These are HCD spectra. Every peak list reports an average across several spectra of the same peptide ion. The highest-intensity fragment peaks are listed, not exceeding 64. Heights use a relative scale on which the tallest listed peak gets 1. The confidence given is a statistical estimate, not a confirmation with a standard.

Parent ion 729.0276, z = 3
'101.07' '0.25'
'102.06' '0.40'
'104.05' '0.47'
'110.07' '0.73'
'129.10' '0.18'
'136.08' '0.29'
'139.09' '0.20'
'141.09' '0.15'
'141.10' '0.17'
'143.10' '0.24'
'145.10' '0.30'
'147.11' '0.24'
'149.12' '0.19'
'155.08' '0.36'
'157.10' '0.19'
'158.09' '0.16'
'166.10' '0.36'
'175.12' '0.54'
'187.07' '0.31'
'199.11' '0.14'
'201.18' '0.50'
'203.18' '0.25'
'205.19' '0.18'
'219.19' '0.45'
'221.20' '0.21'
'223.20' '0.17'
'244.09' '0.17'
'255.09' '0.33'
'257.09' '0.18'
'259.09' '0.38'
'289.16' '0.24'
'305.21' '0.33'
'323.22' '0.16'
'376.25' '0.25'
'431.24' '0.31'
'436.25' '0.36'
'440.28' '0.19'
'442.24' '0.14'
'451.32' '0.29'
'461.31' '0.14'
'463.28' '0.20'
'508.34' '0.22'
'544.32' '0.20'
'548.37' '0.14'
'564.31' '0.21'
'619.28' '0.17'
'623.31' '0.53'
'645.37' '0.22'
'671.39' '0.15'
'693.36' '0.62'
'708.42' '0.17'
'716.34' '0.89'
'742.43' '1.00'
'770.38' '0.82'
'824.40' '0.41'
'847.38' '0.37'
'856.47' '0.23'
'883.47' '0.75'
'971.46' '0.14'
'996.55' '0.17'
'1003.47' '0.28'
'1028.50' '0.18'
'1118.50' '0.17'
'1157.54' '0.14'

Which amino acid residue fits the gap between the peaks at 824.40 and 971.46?
The match is phenylalanine (F): gap 147.06, residue mass 147.07.

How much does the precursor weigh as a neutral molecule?
2184.061 Da, obtained as 3 × (m/z − 1.00728).

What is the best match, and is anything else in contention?
[iTRAQ8plex]-MQEMFGEATNPTIAQGR
Conf.: 0.99
Other contenders: none

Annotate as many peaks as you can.
ion	m/z
y_7	742.43
b_3	693.36
y_1	175.12
imm M	104.05
b_4	824.40
imm E	102.06
b_1	436.25
intact tag	305.21
y_4	431.24
imm Q	101.07
y_8	856.47
y_6	645.37
b_2	564.31
y_5	544.32
b_6	1028.50
y_1-NH3	158.09
b_7	1157.54
b_5	971.46